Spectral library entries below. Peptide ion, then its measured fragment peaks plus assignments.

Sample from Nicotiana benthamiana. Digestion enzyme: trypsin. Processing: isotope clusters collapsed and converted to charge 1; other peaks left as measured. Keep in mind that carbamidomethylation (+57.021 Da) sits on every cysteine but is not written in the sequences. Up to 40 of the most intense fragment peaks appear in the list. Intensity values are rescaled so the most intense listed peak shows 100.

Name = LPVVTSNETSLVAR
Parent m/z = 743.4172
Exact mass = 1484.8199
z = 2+
Peak m/z	rel. int.	annotation
120.081	7
129.102	9
136.076	9
147.113	6
169.134	18	internal-PV-28
171.149	5
175.119	11	y1
183.149	21	a2
197.129	30	internal-PV
201.124	4	internal-VT
211.144	43	b2
246.156	8	y2
296.197	28	internal-PVV
310.213	37	b3
345.224	4	y3
379.234	6
381.286	14	a4
385.208	4
397.245	6	internal-PVVT
409.281	18	b4
492.318	4	b5-18
498.292	6
510.329	5	b5
545.341	6	y5
560.279	6
646.389	13	y6
775.431	8	y7
878.438	3
889.474	17	y8
976.507	44	y9
1059.541	4	y10-18
1077.554	100	y10
1158.608	5	y11-18
1176.623	67	y11
1217.637	4
1275.691	30	y12
1354.730	3	y13-18
1372.745	24	y13
1467.813	4
1485.828	23	precursor
Confidence: very strong, 99%

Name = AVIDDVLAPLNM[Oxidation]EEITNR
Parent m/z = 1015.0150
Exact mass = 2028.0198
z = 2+
Peak m/z	rel. int.	annotation
136.076	4
143.118	4	a2
171.113	9	b2
175.119	4	y1
186.124	7
213.160	3	internal-VI
213.286	22
214.118	6
284.197	7	b3
301.150	6
328.186	5	internal-VID
330.129	6	internal-DDV
344.145	10	internal-IDD
355.233	4
385.208	4
390.209	7	y3
399.224	7	b4
401.166	8
415.218	3
443.213	9	internal-VIDD
496.239	7	b5-18
500.235	12
503.293	3	y4
514.250	29	b5
567.276	4
585.287	11
585.325	6	a6
613.319	23	b6
627.335	7
643.319	5	y11-18^2
684.356	10
698.372	5
726.401	6	b7
1168.595	66	y10-64
1232.593	100	y10
1239.632	20	y11-64
1303.630	38	y11
1352.714	11	y12-64
1416.714	21	y12
2562.293	9
Confidence: very strong, 99%

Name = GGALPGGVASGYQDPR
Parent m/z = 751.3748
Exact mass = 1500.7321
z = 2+
Peak m/z	rel. int.	annotation
110.072	2
120.081	2
129.102	2
136.076	5	immonium Y
141.066	5
155.081	2	internal-PG
158.092	2	a3
175.119	6	y1
186.087	27	b3
212.103	4	internal-PGG
213.087	3	internal-DP
254.147	5
271.176	15	a4
272.172	100	y2
276.166	2
283.140	3
283.176	6
299.171	6	b4
311.172	8	internal-PGGV
354.213	3
382.208	5	internal-PGGVA
469.241	2	internal-PGGVAS
496.251	1
560.279	7
609.335	2	b8
659.348	3
735.342	5	y6
766.440	1
822.374	8	y7
893.411	15	y8
914.396	2
932.411	33
992.479	2	y9
1045.494	2
1049.500	4	y10
1069.490	2
1106.522	7	y11
1185.561	1	y12-18
1203.575	59	y12
1501.691	2
Confidence: very strong, 99%

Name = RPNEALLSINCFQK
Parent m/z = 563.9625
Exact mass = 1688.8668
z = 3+
Peak m/z	rel. int.	annotation
102.055	16	immonium E
110.072	25
120.081	82	immonium F
129.102	32	y1-18
130.086	15	y1-17
136.076	87
147.113	29	y1
152.070	25
159.076	10
173.128	19
175.119	32
187.071	12
199.180	13
201.123	18
207.113	16
213.070	41
213.087	12
215.139	11
227.175	10
229.118	15
235.108	12
235.144	15
249.091	9
377.182	11
396.155	18
497.246	11	b4
568.284	24	b5
599.351	100
653.373	14	a6
681.368	50	b6
696.314	20	y5
712.435	12
794.452	10	b7
848.430	10
864.425	18
881.483	11	b8
891.493	10
896.430	27	y7
1342.731	12
1441.802	17
Confidence: very strong, 99%

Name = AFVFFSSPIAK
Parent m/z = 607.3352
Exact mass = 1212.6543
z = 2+
Peak m/z	rel. int.	annotation
101.071	7
104.071	8
110.072	11
120.081	92	immonium F
123.081	13
129.102	31	y1-18
130.065	11
130.086	16	y1-17
133.086	10
136.076	14
147.113	23	y1
159.076	5
159.092	13
169.086	6
175.119	11
183.113	8
183.149	9
185.165	5
191.118	70	a2
200.139	20	y2-18
215.139	8
216.098	6
218.150	14	y2
219.113	100	b2
219.149	28	internal-FV-28
227.139	7
228.134	9
247.144	6	internal-FV
267.149	7
282.181	7	internal-PIA
300.169	6	b3-18
311.168	9
318.181	27	b3
428.286	30	y4
515.318	15	y5
602.351	39	y6
704.478	6
749.419	61	y7
896.488	85	y8
995.557	22	y9
Confidence: very strong, 99%

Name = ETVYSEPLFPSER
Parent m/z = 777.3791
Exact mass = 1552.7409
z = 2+
Peak m/z	rel. int.	annotation
101.071	4
114.128	3
120.081	8	immonium F
129.102	5
136.076	35	immonium Y
173.128	3	internal-TV-28
175.119	13	y1
181.061	4
185.092	6	internal-PS
195.076	4
197.128	4
201.123	4	internal-TV
211.144	3	internal-PL
213.087	24	b2-18
213.825	18
231.098	6	b2
235.144	3
262.086	4
284.160	3
294.144	4
312.155	21	b3-18
330.166	8	b3
367.197	3
488.246	33	y4
500.236	7
558.292	12
599.303	14
633.295	4
635.314	7	y5
732.363	3
782.373	7
809.380	5
832.341	4
845.451	100	y7
929.396	4
937.477	12
974.493	14	y8
1061.526	34	y9
1224.588	28	y10
1323.657	5	y11
Confidence: very strong, 99%